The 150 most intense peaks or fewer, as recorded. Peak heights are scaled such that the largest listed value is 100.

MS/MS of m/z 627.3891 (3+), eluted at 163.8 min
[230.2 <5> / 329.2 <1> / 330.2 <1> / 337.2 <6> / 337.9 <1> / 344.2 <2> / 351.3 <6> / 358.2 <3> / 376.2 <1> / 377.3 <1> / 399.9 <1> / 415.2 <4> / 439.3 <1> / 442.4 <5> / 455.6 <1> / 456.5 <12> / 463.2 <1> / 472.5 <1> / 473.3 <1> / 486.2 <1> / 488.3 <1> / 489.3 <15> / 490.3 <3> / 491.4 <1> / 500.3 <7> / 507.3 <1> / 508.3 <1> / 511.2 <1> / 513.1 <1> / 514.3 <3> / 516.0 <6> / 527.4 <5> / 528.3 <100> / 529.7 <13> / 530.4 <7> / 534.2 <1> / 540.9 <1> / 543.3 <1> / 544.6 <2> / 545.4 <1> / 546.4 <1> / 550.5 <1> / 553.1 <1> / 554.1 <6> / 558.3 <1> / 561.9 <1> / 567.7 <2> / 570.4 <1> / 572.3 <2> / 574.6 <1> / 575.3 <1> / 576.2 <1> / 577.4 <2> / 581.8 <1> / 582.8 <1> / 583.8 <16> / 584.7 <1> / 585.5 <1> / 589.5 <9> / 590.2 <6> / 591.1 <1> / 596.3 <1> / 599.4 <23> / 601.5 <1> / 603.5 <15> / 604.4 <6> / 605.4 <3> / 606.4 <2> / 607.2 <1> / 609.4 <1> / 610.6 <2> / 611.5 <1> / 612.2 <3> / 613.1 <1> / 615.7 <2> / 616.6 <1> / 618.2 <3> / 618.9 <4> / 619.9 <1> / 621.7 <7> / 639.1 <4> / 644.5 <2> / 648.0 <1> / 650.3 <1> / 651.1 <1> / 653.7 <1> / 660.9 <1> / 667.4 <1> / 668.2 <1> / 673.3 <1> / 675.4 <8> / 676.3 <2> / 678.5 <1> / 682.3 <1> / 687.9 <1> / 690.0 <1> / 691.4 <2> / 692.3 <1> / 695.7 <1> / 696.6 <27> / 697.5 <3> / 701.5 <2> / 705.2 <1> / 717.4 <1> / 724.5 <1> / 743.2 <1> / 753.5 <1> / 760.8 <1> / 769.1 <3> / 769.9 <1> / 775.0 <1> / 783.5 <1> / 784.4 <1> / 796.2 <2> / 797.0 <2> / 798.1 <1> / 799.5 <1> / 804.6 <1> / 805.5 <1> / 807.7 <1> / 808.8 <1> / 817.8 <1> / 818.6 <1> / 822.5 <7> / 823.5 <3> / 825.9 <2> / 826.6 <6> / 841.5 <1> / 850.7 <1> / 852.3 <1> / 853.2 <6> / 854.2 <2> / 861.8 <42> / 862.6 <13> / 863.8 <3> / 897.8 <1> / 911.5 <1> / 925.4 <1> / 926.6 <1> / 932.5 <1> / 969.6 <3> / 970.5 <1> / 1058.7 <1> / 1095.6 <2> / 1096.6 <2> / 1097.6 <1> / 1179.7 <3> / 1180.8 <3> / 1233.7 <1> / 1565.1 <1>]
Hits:
- [TMT6plex]-NK[TMT6plex]PLFFADK[TMT6plex]L (99%)
Molecular formula: C82[13C]12H149N16[15N]3O20
Calculated monoisotopic mass: 1879.1540 Da
Error: -4.5 ppm
Bonds covered: 8 of 9
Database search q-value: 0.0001
Precursor neutral mass: 1879.145 Da
Termini: one end was not made by the enzyme
Identified fragments: 351.3 b2^2; 456.5 b4^2; 489.3 y2; 490.3 y2 isotope; 529.7 b5^2; 583.8 b9^3; 603.5 b6^2; 621.7 prec-H2O^3; 639.1 b7^2; 675.4 y4; 676.3 y4 isotope; 696.6 b8^2; 769.1 y9^2; 822.5 y5; 823.5 y5 isotope; 969.6 y6; 970.5 y6 isotope; 1179.7 y8; 1180.8 y8 isotope

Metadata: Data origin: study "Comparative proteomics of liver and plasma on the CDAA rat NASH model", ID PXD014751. Sample organism: Rattus norvegicus. Recorded for this sample: strain: Han Wistar (RjHan:WI); time: 12 weeks on diet; diet: CDAA and CSAA animals mixed in one TMT plex. The peptides result from digestion with trypsin. Tandem mass spectra were obtained on Orbitrap Fusion Lumos by means of CID fragmentation. Fragment masses are of low resolution, good to about 0.5 m/z.